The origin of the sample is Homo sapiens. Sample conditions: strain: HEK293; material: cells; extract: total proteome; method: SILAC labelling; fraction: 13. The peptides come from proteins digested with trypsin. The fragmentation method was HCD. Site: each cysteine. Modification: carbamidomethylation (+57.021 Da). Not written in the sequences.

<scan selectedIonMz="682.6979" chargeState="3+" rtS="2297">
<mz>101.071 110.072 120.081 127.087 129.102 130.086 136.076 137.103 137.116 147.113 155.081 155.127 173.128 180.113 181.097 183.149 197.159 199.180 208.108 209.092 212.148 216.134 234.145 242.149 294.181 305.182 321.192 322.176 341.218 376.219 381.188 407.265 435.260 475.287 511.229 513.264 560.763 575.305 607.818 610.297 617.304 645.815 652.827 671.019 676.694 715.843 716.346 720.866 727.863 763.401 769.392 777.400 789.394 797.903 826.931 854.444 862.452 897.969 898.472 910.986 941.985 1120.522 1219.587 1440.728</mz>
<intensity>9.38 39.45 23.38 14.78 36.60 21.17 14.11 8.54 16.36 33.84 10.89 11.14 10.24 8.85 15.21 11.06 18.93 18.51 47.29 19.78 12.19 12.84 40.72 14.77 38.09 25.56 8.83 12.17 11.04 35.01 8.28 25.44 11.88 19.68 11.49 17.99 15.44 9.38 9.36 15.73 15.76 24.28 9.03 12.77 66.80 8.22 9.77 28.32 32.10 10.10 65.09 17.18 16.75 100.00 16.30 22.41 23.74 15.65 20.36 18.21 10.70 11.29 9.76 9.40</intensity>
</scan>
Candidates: {"QPLLGPPESMREHVVAASK": 0.99}
Modified residues: none; Chemical formula: C89H148N26O27S; Explained intensity: 68%; Order not shown by the fragments: Q1-P2, P7-E8, S9-V14
Ions assigned: 147.113 y1; 234.145 y2; 305.182 y3; 376.219 y4; 475.287 y5; 607.818 y11^2+; 1440.728 y13; 720.866 y13^2+; 769.392 y14^2+; 797.903 y15^2+; 854.444 y16^2+; 910.986 y17^2+; 129.102 y1-H2O; 130.086 y1-NH3; 216.134 y2-H2O; 789.394 y15-NH3^2+; 208.108 b2-H2O; 209.092 b2-NH3; 321.192 b3-H2O; 322.176 b3-NH3; 435.260 b4-NH3; 727.863 b13-H2O^2+; 777.400 b14-H2O^2+; 826.931 b15-H2O^2+; 862.452 b16-H2O^2+; 897.969 b17-H2O^2+; 941.985 b18-NH3^2+; 101.071 a1; 676.694 precursor-H2O^3+; 127.087 int. GP-CO; 155.081 int. GP; 242.149 int. VAA; 341.218 int. VVAA; 110.072 imm H; 898.472 b17-H2O^2+ isotope